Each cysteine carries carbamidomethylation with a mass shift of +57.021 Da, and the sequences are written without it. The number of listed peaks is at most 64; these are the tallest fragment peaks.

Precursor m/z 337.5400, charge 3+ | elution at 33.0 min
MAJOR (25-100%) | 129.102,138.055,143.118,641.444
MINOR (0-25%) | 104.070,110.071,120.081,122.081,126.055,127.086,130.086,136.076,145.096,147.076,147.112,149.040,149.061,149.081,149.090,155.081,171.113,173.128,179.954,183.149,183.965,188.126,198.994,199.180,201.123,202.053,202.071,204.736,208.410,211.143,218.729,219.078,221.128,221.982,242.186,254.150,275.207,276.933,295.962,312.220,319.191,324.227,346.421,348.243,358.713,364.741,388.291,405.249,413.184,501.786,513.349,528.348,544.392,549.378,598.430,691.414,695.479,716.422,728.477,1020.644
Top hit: AM(ox)PPPLLKK
Assignment confidence: high, 90%
Modifications: oxidation on M2; Monoisotopic mass: 1009.5994 Da; Precursor error: -1.2 ppm; Explained intensity: 20%; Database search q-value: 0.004; Protein match: E3 ubiquitin-protein ligase DZIP3 (DZIP3, Q86Y13); Location: 415-423; Species: Homo sapiens; Residues whose order the peaks leave open: A1-M2, P5-L6
Identified fragments: y1-18 129.102, y6 695.479, y5 598.430, y2 275.207, y1 147.112, y6^2 348.243, b4 413.184, y3 388.291, b2-64 155.081, y1-17 130.086, b2 219.078

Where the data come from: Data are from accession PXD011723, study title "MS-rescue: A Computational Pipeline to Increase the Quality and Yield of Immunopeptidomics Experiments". Sample source (organism): Homo sapiens. Keep in mind that nobody digested this sample with a protease before measuring it. What were the spectra measured on? Orbitrap Fusion Lumos.